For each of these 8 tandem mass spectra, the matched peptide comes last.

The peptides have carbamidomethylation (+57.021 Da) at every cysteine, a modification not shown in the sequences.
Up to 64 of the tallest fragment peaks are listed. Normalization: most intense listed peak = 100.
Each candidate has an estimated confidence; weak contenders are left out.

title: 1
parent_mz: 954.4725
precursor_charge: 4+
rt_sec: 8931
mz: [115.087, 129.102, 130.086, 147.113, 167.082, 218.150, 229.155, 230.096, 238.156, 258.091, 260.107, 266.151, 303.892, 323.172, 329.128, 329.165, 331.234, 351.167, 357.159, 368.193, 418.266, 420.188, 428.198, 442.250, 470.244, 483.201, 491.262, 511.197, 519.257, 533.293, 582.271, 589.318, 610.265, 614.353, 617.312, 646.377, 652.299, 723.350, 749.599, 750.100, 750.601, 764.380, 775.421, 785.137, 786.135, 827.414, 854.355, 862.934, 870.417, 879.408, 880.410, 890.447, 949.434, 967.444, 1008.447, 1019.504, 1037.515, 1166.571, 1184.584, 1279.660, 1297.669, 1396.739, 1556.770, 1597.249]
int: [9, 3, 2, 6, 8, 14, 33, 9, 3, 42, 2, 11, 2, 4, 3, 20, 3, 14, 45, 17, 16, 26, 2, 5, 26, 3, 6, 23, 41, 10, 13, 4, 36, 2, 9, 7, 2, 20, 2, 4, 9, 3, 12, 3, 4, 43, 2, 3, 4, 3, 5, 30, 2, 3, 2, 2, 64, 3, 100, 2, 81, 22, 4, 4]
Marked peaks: 147.113 y1; 218.150 y2; 331.234 y3; 418.266 y4; 533.293 y5; 646.377 y6; 775.421 y7; 890.447 y8; 1037.515 y9; 519.257 y9^2; 1184.584 y10; 1297.669 y11; 1396.739 y12; 1556.770 y13; 827.414 y14^2; 862.934 y15^2; 129.102 y1-H2O; 130.086 y1-NH3; 1019.504 y9-H2O; 1166.571 y10-H2O; 1279.660 y11-H2O; 230.096 internal-PC-CO; 258.091 internal-PC; 260.107 internal-CV; 329.128 internal-APC; 357.159 internal-PCV; 368.193 internal-QAAP; 428.198 internal-APCV; 470.244 internal-PCVL; 617.312 internal-PCVLF; 764.380 internal-PCVLFF
Potential peptides: {"[Acetyl]-FGESEANVREIFDKARQAAPCVLFFDELDSIAK": "good, 90%"}
Modified residues: acetylation on the N-terminus | Molecular formula: C170H260N44O54S | Observed mass: 3813.861 Da

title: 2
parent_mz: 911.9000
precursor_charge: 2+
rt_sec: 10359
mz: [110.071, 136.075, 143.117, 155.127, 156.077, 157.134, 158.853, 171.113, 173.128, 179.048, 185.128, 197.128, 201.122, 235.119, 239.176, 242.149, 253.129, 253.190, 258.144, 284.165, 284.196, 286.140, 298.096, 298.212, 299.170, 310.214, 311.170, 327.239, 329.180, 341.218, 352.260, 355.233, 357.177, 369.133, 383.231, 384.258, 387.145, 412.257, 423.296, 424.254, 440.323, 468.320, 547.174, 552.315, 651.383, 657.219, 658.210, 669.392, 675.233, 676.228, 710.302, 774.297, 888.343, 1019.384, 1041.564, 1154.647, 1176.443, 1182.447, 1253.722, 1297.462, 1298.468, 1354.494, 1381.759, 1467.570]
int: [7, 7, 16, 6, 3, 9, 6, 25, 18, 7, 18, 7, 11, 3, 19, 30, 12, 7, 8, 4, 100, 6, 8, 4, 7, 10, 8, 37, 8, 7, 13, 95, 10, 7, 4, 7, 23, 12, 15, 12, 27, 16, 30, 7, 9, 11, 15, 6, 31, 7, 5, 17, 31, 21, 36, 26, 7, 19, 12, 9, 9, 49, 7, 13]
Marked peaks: 179.048 y1; 387.145 y3; 547.174 y4; 675.233 y5; 774.297 y6; 888.343 y7; 1019.384 y8; 1182.447 y9; 1354.494 y11; 1467.570 y12; 171.113 b2; 284.196 b3; 355.233 b4; 468.320 b5; 369.133 y3-H2O; 658.210 y5-NH3; 143.117 a2; 327.239 a4; 440.323 a5; 157.134 internal-LA-CO; 185.128 internal-LA; 242.149 internal-ALG; 286.140 internal-LGD; 298.096 internal-CH; 298.212 internal-LLA; 357.177 internal-ALGD; 110.071 imm(H); 136.075 imm(Y)
Potential peptides: {"GLLALGDYMNVQCHAC with an M+1 precursor": "good, 90%"}
Modified residues: only the fixed ones | Molecular formula: C76H120N22O24S3 | Observed mass: 1821.785 Da (M+1 peak)

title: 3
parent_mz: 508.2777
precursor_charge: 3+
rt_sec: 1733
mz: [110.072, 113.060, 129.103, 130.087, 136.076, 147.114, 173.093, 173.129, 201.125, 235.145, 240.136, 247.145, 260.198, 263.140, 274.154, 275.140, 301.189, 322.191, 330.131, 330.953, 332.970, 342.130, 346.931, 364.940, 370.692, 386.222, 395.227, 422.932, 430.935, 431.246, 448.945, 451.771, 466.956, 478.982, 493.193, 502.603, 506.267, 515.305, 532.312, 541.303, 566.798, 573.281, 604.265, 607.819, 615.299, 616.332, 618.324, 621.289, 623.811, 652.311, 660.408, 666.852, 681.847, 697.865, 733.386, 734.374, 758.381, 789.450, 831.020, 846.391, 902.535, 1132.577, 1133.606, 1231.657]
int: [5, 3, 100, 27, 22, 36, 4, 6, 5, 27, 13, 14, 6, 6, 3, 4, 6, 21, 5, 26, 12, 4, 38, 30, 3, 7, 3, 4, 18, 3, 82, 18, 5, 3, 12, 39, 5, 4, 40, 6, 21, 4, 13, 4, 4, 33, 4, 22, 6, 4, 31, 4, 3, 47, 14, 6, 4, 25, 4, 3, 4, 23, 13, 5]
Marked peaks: 147.114 y1; 260.198 y2; 532.312 y5; 660.408 y6; 789.450 y7; 395.227 y7^2; 902.535 y8; 451.771 y8^2; 566.798 y10^2; 1231.657 y11; 616.332 y11^2; 697.865 y12^2; 506.267 b4; 621.289 b5; 734.374 b6; 129.103 y1-H2O; 130.087 y1-NH3; 322.191 y6-NH3^2; 386.222 y7-H2O^2; 607.819 y11-NH3^2; 274.154 b2-H2O; 275.140 b2-NH3; 604.265 b5-NH3; 846.391 b7-NH3; 573.281 b10-NH3^2; 502.603 parent-NH3^3; 235.145 internal-YV-CO; 263.140 internal-YV; 330.131 internal-VDD; 493.193 internal-YVDD; 136.076 imm(Y)
Potential peptides: {"KYVDDIEKGNTIK": "firm, 99%"}
Modified residues: none | Molecular formula: C67H111N17O23 | Observed mass: 1521.811 Da

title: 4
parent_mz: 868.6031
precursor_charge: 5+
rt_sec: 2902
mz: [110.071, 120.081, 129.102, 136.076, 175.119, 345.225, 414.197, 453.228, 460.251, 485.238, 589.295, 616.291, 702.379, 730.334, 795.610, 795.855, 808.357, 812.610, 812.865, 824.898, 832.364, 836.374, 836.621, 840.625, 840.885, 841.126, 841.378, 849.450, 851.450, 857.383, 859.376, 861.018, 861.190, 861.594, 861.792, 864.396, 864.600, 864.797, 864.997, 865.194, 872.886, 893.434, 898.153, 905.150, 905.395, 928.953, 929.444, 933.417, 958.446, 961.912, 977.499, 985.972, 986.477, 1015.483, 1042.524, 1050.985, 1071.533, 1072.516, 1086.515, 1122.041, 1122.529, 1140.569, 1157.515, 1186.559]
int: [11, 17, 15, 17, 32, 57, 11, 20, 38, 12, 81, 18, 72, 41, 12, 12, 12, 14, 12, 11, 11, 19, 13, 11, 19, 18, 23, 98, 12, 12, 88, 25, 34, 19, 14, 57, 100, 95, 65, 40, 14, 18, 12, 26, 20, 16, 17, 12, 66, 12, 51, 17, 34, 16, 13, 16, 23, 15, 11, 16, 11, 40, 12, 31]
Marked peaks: 175.119 y1; 345.225 y3; 460.251 y4; 589.295 y5; 702.379 y6; 849.450 y7; 977.499 y8; 1140.569 y9; 824.898 y13^2; 893.434 y14^2; 928.953 y15^2; 985.972 y16^2; 1042.524 y17^2; 1186.559 y19^2; 864.997 parent-H2O^5; 865.194 parent-NH3^5; 110.071 imm(H); 120.081 imm(F); 136.076 imm(Y); 986.477 y16^2 M+1
Potential peptides: {"PLVLFCESCDTLTCRDCQLNAHKDHQYQFLEDAVR": "good, 90%"}
Modified residues: only the fixed ones | Molecular formula: C184H284N54O60S4 | Observed mass: 4337.979 Da

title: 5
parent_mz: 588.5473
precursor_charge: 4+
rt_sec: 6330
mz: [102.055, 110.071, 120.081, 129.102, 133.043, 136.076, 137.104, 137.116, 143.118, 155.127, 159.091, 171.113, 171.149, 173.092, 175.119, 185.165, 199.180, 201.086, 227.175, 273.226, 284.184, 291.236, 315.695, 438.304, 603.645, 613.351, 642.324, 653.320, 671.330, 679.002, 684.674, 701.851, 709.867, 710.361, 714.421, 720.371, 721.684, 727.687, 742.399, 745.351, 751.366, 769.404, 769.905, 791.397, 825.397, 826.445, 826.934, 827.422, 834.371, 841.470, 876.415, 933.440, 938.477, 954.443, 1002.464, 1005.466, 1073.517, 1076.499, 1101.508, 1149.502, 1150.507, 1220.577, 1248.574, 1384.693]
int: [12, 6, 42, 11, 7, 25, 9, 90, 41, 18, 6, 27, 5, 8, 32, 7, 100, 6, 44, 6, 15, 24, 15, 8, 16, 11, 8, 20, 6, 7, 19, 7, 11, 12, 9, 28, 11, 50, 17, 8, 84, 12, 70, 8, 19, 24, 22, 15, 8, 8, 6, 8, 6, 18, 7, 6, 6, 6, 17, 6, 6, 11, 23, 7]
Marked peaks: 175.119 y1; 315.695 y4^2; 653.320 y10^2; 709.867 y11^2; 791.397 y12^2; 603.645 y14^3; 684.674 y16^3; 727.687 y17^3; 751.366 y18^3; 171.113 b2; 933.440 b8; 613.351 y4-NH3; 742.399 y5-NH3; 841.470 y6-NH3; 1002.464 b17-NH3^2; 143.118 a2; 102.055 imm(E); 133.043 imm(C(cam)); 136.076 imm(Y); 159.091 imm(W)
Potential peptides: {"VAEQDRAYLEGTCVEWLRR": "firm, 99%"}
Modified residues: only the fixed ones | Molecular formula: C101H159N31O32S | Observed mass: 2350.160 Da

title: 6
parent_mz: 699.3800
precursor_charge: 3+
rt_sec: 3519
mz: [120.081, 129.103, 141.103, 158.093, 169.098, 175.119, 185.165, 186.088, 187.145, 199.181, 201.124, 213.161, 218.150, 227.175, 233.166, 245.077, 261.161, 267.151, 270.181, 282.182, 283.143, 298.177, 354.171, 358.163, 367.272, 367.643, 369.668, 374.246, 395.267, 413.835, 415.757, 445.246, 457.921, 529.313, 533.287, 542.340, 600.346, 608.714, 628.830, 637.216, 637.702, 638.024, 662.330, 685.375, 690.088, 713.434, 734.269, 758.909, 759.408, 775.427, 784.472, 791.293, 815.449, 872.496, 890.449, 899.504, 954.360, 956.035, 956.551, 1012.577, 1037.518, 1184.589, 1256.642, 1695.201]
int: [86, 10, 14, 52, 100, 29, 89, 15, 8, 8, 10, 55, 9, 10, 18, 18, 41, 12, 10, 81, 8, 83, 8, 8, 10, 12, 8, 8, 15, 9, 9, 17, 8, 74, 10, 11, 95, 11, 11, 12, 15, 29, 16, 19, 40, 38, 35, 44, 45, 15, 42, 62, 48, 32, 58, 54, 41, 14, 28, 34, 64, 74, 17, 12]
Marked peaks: 529.313 y4; 600.346 y5; 713.434 y6; 784.472 y7; 899.504 y8; 1012.577 y9; 1256.642 y11; 628.830 y11^2; 685.375 y12^2; 758.909 y13^2; 815.449 y14^2; 956.035 y17^2; 186.088 b2; 283.143 b3; 158.093 a2; 282.182 internal-PAI; 358.163 internal-IDE; 374.246 internal-IIF; 395.267 internal-PAII; 542.340 internal-PAIIF; 120.081 imm(F); 759.408 y13^2 M+1
Potential peptides: {"NAPAIIFIDELDAIAPKRE": "good, 90%"}
Modified residues: none | Molecular formula: C95H154N24O29 | Observed mass: 2095.118 Da

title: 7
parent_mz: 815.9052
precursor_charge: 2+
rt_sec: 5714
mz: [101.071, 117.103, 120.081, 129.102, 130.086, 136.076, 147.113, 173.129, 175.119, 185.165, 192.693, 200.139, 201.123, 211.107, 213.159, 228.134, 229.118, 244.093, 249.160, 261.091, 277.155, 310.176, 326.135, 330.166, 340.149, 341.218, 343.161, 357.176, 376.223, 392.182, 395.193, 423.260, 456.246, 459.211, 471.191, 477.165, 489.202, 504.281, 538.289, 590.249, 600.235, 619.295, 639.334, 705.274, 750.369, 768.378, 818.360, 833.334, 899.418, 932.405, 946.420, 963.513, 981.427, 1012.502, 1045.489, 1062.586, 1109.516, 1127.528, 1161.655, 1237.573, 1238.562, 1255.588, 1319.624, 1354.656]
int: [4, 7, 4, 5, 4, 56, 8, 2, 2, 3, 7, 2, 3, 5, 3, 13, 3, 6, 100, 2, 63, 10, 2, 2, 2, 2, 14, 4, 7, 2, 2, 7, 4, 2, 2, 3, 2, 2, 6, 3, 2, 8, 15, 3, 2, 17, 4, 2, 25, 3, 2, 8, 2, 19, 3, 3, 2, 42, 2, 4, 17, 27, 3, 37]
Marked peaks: 147.113 y1; 310.176 y2; 423.260 y3; 538.289 y4; 639.334 y5; 768.378 y6; 899.418 y7; 1012.502 y8; 1127.528 y9; 1255.588 y10; 1354.656 y11; 277.155 b2; 376.223 b3; 504.281 b4; 129.102 y1-H2O; 130.086 y1-NH3; 750.369 y6-H2O; 1109.516 y9-H2O; 1237.573 y10-H2O; 1238.562 y10-NH3; 619.295 y10-H2O^2; 249.160 a2; 185.165 internal-IV-CO; 200.139 internal-VQ-CO; 201.123 internal-DL-CO; 213.159 internal-IV; 228.134 internal-VQ; 229.118 internal-DL; 244.093 internal-QD; 261.091 internal-ME; 330.166 internal-TDL; 341.218 internal-IVQ; 343.161 internal-VQD; 357.176 internal-QDL; 392.182 internal-DLY; 456.246 internal-IVQD; 459.211 internal-ETDL; 477.165 internal-METD; 489.202 internal-DLME; 101.071 imm(Q); 136.076 imm(Y)
Potential peptides: {"YIVQDLMETDLYK": "firm, 99%"}
Modified residues: none | Molecular formula: C74H115N15O24S | Observed mass: 1629.796 Da

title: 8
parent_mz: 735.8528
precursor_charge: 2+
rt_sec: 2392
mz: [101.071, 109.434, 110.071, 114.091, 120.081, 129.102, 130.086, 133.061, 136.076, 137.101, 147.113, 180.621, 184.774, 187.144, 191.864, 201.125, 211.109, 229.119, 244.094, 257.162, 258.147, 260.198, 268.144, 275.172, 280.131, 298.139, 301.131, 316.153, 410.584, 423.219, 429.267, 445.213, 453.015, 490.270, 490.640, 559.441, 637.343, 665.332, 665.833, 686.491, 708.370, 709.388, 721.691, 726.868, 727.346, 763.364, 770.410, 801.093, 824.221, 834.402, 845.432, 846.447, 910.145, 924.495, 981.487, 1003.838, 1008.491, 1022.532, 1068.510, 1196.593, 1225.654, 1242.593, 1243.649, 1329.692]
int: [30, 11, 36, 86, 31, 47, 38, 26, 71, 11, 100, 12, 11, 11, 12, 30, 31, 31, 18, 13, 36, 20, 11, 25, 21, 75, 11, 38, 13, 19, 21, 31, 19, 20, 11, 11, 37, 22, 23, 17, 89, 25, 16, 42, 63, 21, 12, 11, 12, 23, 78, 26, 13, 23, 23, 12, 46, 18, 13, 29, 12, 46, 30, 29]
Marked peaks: 147.113 y1; 275.172 y2; 490.270 y5; 708.370 y7; 845.432 y8; 423.219 y8^2; 1008.491 y9; 1242.593 y11; 229.119 b2; 316.153 b3; 129.102 y1-H2O; 130.086 y1-NH3; 257.162 y2-H2O; 258.147 y2-NH3; 211.109 b2-H2O; 298.139 b3-H2O; 445.213 b4-H2O; 114.091 a1; 201.125 a2; 727.346 parent-NH3^2; 301.131 internal-YH; 101.071 imm(Q); 110.071 imm(H); 120.081 imm(F); 136.076 imm(Y)
Potential peptides: {"[Acetyl]-VSSFYHAFSGAQK": "firm, 99%"}
Modified residues: acetylation on the N-terminus | Molecular formula: C68H95N17O20 | Observed mass: 1469.691 Da

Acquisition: Source organism: Homo sapiens. Precursors were fragmented using HCD.